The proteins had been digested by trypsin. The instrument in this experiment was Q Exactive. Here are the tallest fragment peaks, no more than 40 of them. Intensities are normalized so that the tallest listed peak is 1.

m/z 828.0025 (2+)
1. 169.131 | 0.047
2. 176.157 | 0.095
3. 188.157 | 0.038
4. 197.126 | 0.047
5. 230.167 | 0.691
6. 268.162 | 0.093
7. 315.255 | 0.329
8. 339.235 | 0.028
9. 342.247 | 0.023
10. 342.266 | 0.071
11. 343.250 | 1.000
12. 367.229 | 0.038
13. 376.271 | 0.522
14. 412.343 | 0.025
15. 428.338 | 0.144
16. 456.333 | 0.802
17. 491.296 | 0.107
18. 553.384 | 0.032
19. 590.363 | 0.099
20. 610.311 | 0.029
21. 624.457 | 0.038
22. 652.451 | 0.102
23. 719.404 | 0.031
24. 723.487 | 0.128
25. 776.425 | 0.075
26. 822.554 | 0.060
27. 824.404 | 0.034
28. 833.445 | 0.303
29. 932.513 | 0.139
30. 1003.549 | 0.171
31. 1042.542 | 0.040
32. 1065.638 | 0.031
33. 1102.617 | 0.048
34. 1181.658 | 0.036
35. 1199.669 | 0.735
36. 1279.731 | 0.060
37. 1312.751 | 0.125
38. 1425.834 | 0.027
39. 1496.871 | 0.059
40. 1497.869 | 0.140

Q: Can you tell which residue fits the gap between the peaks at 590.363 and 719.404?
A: The spacing comes out at 129.041. That corresponds to glutamate (E), residue mass 129.043.

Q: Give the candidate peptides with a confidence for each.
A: (+229.16)-IIPVAVGGEVDK(+229.16)
Probability correct: 0.99

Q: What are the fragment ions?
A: 343.25 b1; 456.33 b2; 1199.67 y10; 230.17 intact tag; 376.27 y1; 315.26 a1; 833.45 y6; 1003.55 y8; 428.34 a2; 932.51 y7; 723.49 b5; 1312.75 y11; 491.30 y2; 652.45 b4; 590.36 y3; 268.16 internal PVA; 776.43 y5; 822.55 b6; 1279.73 b11; 1102.62 y9; 197.13 internal PV; 169.13 internal PV-28; 624.46 a4; 367.23 internal PVAV; 1181.66 y10-18; 553.38 b3; 719.40 y4; 1065.64 b9

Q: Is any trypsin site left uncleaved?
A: Zero missed sites.